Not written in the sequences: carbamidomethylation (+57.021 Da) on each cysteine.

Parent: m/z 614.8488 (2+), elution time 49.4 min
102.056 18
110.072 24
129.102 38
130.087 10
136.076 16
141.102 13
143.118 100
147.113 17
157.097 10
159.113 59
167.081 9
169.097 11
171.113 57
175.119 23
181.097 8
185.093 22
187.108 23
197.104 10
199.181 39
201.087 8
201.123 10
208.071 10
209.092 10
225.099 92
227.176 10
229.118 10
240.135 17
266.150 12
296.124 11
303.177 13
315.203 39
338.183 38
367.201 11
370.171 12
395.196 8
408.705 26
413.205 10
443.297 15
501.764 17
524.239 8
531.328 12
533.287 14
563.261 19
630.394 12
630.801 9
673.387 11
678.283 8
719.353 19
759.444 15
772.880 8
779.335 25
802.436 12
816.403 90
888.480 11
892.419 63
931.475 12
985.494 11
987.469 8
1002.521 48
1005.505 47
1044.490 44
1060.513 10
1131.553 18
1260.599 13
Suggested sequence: LINEEVKVER, 90%
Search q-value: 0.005
Protein match: Vacuolar protein sorting-associated protein 29 (DPMN_033991, A0A9D4M724)
Order not shown by the fragments: K7-E9
Peak labels: {"y1": 175.119, "y4": 531.328, "y5": 630.394, "y6": 759.444, "y7": 888.480, "y8": 1002.521, "y8 2+": 501.764, "b2": 227.176, "y8-NH3": 985.494, "a2": 199.181, "immonium E": 102.056}
Looks chimeric with: SVGGNPGEVVCR, charge 2, m/z 615.80; its peaks: b2 187.108, y4 533.287, y6 719.353, y7 816.403, y9 987.469, y10 1044.490

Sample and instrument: The material is from Dreissena rostriformis bugensis. Recorded for this sample: material: digestive gland. The protease used was trypsin. Tandem mass spectra were obtained on Q Exactive HF-X.